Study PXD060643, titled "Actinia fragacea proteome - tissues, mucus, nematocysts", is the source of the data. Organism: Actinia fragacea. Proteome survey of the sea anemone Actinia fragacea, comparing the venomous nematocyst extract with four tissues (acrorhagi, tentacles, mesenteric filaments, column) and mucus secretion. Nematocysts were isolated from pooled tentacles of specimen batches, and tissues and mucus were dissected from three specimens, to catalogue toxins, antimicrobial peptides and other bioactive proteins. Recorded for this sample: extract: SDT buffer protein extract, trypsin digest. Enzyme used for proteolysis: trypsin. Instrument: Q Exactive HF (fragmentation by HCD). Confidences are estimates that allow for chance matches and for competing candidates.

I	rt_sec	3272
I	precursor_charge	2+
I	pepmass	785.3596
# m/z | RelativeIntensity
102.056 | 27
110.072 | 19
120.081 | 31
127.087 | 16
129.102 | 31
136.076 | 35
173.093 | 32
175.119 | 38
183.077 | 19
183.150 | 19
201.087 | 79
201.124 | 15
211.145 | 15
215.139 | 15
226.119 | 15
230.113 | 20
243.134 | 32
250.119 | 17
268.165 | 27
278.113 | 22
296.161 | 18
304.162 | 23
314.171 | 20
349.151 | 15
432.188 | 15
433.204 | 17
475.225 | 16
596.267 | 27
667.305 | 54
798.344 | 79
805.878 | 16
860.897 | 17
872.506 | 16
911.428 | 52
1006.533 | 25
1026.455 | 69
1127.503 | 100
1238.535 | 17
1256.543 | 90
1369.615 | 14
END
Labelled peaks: 175.12 y1+ +R; 304.16 y2+ +E; 433.20 y3+ +E; 596.27 y4+ +Y; 667.31 y5+ +A; 798.34 y6+ +M; 911.43 y7+ +I; 1026.46 y8+ +D; 1127.50 y9+ +T; 1256.54 y10+ +E; 201.09 b2+ +EA; 314.17 b3+ +I; 1238.54 y10-H2O+; 183.08 b2-H2O+; 296.16 b3-H2O+; 102.06 a1+; 173.09 a2+; 215.14 internal IE-CO; 243.13 internal IE; 136.08 Imm-Y
Possible identities: {"EAIETDIMAYEER": "99%"}
Modifications: none | Formula: C66H104N16O26S | Measured neutral mass: 1568.705 Da | Peptide ends: one end was not made by the enzyme | Order not fixed by the main ion series: E1-A2